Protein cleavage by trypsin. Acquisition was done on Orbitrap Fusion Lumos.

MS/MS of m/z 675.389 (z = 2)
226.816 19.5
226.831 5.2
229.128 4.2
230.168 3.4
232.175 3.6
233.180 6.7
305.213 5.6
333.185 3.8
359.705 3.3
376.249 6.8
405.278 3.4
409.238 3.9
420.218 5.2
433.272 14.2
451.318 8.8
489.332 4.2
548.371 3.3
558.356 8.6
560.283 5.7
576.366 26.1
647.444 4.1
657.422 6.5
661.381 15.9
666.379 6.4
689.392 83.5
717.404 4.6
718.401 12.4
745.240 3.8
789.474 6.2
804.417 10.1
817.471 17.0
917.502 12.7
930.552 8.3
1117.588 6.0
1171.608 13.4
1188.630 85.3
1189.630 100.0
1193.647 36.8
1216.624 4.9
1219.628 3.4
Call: [TMTpro]-QLDGVLSSAR
Est. probability: 0.99
Could also be: none close
Elemental formula: C51[13C]7H101N15[15N]2O19 | Calculated mass: 1348.7635 Da | Matched intensity: 36% | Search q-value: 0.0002 | Observed mass: 1348.763 Da
Matched peaks:
m/z 229.128: y2-17
m/z 305.213: intact tag
m/z 333.185: y3
m/z 405.278: a1
m/z 420.218: y4
m/z 433.272: b1
m/z 661.381: b3
m/z 666.379: precursor-18^2
m/z 689.392: y7
m/z 718.401: b4
m/z 789.474: a5
m/z 804.417: y8
m/z 817.471: b5
m/z 917.502: y9
m/z 930.552: b6